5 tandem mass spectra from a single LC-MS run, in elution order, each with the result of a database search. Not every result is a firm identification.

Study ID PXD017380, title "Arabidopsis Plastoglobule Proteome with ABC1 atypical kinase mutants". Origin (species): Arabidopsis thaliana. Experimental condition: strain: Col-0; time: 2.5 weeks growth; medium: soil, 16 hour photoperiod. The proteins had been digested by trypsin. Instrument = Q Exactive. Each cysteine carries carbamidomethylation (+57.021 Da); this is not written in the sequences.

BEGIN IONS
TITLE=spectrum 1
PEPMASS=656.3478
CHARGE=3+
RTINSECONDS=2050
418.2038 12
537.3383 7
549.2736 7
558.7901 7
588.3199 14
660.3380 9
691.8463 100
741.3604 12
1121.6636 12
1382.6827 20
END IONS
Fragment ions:
| m/z | ion |
|---|---|
| 741.3604 | y7 |
| 1382.6827 | y13 |
| 691.8463 | y13²⁺ |
Plausible peptides:
1. TLLTGVPNLAM(+15.99)VHGVDGEK, probability 60%
2. other, probability 40%

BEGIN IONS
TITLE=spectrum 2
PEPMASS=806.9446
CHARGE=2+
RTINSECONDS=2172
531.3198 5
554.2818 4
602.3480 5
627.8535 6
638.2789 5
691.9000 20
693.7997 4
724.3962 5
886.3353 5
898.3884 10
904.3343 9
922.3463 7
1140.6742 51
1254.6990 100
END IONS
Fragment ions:
| m/z | ion |
|---|---|
| 531.3198 | y5 |
| 602.3480 | y6 +A |
| 1254.6990 | y12 |
| 627.8535 | y12²⁺ |
| 691.9000 | y13²⁺ +K |
| 554.2818 | int. PEDLV |
Plausible peptides:
1. TEKPEDLVVALAEAK, probability 90%
Molecular formula: C71H121N17O25
Calculated monoisotopic mass: 1611.8720 Da
Explained intensity: 59%
Cleavages seen: 4 of 14

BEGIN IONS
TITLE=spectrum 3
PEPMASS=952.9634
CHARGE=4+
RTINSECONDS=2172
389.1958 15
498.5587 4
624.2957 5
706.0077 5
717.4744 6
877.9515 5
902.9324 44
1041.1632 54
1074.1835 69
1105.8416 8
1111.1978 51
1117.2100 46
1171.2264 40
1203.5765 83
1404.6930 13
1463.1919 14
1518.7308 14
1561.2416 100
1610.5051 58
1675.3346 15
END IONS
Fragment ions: no ion series assigned
Plausible peptides: no confident match

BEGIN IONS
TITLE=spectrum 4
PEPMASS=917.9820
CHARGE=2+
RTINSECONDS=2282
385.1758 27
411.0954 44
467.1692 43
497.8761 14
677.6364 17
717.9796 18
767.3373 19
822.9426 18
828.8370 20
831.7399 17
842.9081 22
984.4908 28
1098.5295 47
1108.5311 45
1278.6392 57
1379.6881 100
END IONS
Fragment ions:
| m/z | ion |
|---|---|
| 1108.5311 | y9 |
| 1278.6392 | y11 +GL |
| 1379.6881 | y12 +T |
Plausible peptides:
1. ITAGITGLSEVQFDVER, probability 60%
2. other, probability 40%

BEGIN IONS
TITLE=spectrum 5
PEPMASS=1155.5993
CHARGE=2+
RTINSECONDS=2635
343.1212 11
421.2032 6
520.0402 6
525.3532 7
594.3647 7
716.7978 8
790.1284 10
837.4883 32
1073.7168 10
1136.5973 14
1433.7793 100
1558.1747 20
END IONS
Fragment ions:
| m/z | ion |
|---|---|
| 837.4883 | y7 |
| 1136.5973 | y10 +PSD |
| 1433.7793 | y13 +PLS |
Plausible peptides:
1. EVEVGSYLPLSPSDPSFVLFK, probability 60%
2. other, probability 40%